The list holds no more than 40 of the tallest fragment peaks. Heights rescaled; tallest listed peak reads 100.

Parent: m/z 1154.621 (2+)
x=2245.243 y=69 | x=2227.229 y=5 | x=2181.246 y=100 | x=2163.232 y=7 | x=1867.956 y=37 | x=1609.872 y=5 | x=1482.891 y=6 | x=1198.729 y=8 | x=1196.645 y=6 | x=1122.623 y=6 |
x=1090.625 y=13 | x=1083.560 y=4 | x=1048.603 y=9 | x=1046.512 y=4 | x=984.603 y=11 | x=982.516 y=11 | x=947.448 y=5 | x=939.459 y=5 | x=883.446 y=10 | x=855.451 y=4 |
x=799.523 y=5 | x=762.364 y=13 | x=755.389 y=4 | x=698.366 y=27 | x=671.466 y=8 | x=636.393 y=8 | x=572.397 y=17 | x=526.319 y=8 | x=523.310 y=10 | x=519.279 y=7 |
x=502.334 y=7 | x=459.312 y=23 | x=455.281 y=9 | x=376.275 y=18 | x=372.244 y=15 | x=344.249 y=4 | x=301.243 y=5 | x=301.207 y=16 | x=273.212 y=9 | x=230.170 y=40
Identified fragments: 376.28 = y1, 523.31 = y2, 636.39 = y3, 1048.60 = y7, 301.21 = b1, 372.24 = b2, 519.28 = b3, 762.36 = b6, 947.45 = b8, 1046.51 = b9, 459.31 = y2-CH4SO, 572.40 = y3-CH4SO, 671.47 = y4-CH4SO, 799.52 = y5-CH4SO, 984.60 = y7-CH4SO, 1198.73 = y9-CH4SO, 1482.89 = y12-CH4SO, 455.28 = b3-CH4SO, 526.32 = b4-CH4SO, 698.37 = b6-CH4SO, 755.39 = b7-CH4SO, 883.45 = b8-CH4SO, 982.52 = b9-CH4SO, 1083.56 = b10-CH4SO, 1196.65 = b11-CH4SO, 273.21 = a1, 344.25 = a2, 1122.62 = parent-CH4SO(2+), 230.17 = cleaved tag
Peptide: [TMT6plex]-AAM[Oxidation]AGDGQVTLGQQVIM[Oxidation]K[TMT6plex]
Probability correct: 0.99
Modified residues: a TMT 6/10/11-plex tag on the N-terminus, oxidation on M3, oxidation on M17 and a TMT 6/10/11-plex tag on K18
Formula: C92[13C]8H172N24[15N]2O31S2
Monoisotopic mass: 2307.2332 Da
Source protein: ATP-dependent protease subunit HslV (hslV, P65796)
Organism: Staphylococcus aureus
Precursor neutral mass: 2307.227 Da
Residues the ladder does not order: A4-D6, G7-Q8, T10-L11, G12-V15

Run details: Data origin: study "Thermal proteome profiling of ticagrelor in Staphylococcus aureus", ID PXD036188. The biological source of the sample is Staphylococcus aureus. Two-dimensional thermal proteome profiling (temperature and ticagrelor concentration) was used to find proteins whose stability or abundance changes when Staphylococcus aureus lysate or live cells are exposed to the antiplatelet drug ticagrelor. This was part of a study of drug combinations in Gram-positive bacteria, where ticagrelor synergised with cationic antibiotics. Recorded for this sample: tmt mix: ticagrelor doses and temperatures (2D thermal proteome profiling). The proteins had been digested by trypsin. The mass spectrometer used for acquisition was Q Exactive.